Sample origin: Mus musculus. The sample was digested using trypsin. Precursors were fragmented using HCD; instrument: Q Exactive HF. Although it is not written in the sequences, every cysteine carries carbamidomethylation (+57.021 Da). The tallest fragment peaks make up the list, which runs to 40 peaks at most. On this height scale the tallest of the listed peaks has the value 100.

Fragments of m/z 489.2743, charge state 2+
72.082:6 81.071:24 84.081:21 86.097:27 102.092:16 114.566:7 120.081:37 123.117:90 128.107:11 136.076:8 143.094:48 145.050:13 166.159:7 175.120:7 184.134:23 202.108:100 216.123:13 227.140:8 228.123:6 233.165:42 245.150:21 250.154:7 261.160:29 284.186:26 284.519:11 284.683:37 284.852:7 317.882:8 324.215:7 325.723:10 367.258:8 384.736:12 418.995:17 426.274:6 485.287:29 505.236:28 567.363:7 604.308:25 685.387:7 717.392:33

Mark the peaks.
ion	m/z
y1	175.120
y5	505.236
y6	604.308
y7	717.392
b2	261.160
a2	233.165
imm(V)	72.082
imm(L/I)	86.097
imm(F)	120.081

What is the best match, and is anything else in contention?
FLLVSAGDR
Chance of being right: 0.99
Other candidates: none

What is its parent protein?
Immunoglobulin kappa variable 6-32 (Igkv6-32, A0A140T8N9), residues 30 to 38 (shared; other genes: 1).